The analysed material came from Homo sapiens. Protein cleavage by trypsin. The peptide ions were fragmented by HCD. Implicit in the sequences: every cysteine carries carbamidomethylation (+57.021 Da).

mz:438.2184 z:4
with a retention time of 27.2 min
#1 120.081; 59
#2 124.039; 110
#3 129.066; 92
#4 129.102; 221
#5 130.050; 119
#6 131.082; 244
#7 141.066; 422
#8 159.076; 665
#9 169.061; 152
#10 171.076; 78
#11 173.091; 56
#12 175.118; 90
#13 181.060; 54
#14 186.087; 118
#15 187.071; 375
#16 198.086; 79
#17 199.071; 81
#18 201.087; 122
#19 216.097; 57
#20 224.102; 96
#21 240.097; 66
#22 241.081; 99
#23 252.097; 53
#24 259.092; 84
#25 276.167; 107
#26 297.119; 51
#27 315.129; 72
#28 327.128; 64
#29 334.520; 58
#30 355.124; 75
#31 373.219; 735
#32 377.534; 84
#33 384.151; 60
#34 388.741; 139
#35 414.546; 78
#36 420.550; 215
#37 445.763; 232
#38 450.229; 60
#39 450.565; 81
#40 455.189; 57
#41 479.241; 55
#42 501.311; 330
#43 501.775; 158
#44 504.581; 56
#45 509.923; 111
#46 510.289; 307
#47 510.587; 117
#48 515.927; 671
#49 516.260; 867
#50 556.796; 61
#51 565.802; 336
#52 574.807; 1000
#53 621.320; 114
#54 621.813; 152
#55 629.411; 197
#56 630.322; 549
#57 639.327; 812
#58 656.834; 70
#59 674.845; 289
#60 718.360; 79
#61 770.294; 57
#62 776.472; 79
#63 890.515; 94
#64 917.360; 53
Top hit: GQ[+0.9840]QSAEEENFKKPTR [40%]; GQQ[+0.9840]SAEEENFKKPTR [35%]; GQQSAEEENFKKPTR picked at isotope +1 [10%]
Protein match: Mortality factor 4-like protein 2 (MORF4L2, Q15014)
Location: 12-26
Assigned peaks, taking the likeliest candidate: y9(2+) at 574.807, y10(2+) at 639.327, y3 at 373.219, a2 at 159.076, y10-H2O(2+) at 630.322, b2 at 187.071, y9-H2O(2+) at 565.802, y4 at 501.311, y8(2+) at 510.289, y11(2+) at 674.845, y7(2+) at 445.763, y5 at 629.411, y8-NH3(2+) at 501.775, b2-H2O at 169.061, y6(2+) at 388.741, internal-AE at 201.087, y2 at 276.167, internal-EE-H2O at 241.081, y7 at 890.515, y1 at 175.118, internal-EE at 259.092, y11(3+) isotope at 450.565, y6 at 776.472, y12(2+) at 718.360, internal-QS-H2O at 198.086, b3 at 315.129, b4-H2O at 384.151, y11(3+) at 450.229, immonium F at 120.081, internal-QS at 216.097, b5-H2O at 455.189, internal-AE-CO at 173.091, y12(3+) at 479.241, b3-H2O at 297.119